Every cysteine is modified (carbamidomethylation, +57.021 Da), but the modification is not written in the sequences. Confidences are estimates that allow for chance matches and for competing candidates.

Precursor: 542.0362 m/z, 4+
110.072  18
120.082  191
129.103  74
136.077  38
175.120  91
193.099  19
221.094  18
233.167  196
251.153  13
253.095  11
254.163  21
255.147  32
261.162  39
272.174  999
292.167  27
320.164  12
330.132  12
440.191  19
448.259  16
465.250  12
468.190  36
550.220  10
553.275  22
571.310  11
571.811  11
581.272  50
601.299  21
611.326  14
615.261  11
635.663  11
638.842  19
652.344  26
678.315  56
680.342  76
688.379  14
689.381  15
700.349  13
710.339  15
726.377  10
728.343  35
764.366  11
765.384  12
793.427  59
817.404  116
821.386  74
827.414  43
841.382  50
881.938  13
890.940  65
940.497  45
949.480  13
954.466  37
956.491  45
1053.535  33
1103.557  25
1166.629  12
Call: LFSQDHLVIYKGYVDDPR
ID confidence: high
Formula: C100H149N25O29
Theoretical neutral mass: 2164.0953 Da
Share of listed intensity explained: 68%
Backbone bonds with an ion: 9 of 17
Source protein: ADP-ribose pyrophosphatase, mitochondrial (NUDT9, Q9BW91)
Protein positions: 256-273
Organism: Homo sapiens
Measured neutral mass: 2164.116 Da
Order not fixed by the main ion series: L1-F2, S3-H6, L7-V8, I9-Y10, V14-D16
Fragment annotation:
ion	m/z
imm H	110.072
imm F	120.082
imm Y	136.077
y1	175.120
internal GY-CO	193.099
internal GY	221.094
a2	233.167
internal HL	251.153
internal DH	253.095
y2-H2O	254.163
y2-NH3	255.147
b2	261.162
y2	272.174
internal YK	292.167
internal GYV	320.164
internal VDD	330.132
internal KGYV	448.259
internal DHLV	465.250
internal SQDH	468.190
y5	601.299
y16³⁺	635.663
a6	700.349
b6-H2O	710.339
b6	728.343
y6	764.366
y7	821.386
b8	940.497
y8	949.480

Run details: The origin of the sample is Homo sapiens. Protein digestion was performed with trypsin. Dissociation method: HCD.